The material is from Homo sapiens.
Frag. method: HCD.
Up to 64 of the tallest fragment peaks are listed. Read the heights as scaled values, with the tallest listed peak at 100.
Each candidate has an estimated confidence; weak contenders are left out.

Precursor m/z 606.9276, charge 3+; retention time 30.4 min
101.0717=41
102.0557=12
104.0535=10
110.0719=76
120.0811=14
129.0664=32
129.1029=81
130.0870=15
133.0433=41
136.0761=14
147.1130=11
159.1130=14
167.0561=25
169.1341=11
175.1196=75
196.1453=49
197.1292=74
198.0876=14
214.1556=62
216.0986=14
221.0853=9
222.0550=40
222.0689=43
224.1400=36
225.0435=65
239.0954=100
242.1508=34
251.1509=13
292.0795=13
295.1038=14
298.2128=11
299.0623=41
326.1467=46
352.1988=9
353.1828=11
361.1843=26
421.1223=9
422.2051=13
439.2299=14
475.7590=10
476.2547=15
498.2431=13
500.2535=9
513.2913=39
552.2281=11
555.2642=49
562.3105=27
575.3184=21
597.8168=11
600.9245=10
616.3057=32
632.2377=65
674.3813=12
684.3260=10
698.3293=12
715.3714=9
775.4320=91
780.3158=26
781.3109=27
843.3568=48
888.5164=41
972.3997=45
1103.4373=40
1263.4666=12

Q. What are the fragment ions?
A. 175.1196 (y1 +R) | 361.1843 (y3 +GE) | 498.2431 (y4 +H) | 555.2642 (y5 +G) | 843.3568 (y7 +C(cam)Q) | 972.3997 (y8 +E) | 1103.4373 (y9 +M) | 552.2281 (y9^2) | 1263.4666 (y10 +C(cam)) | 632.2377 (y10^2) | 242.1508 (b2 +QI) | 780.3158 (y13-H2O^2) | 224.1400 (b2-H2O) | 352.1988 (b3-H2O) | 353.1828 (b3-NH3) | 439.2299 (b4-H2O) | 698.3293 (b6-H2O) | 101.0717 (a1) | 214.1556 (a2) | 600.9245 (precursor-H2O^3) | 421.1223 (int C(cam)ME) | 102.0557 (imm E) | 104.0535 (imm M) | 110.0719 (imm H) | 133.0433 (imm C(cam))

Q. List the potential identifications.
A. QIQSVC(cam)MEC(cam)QGHGER, 0.99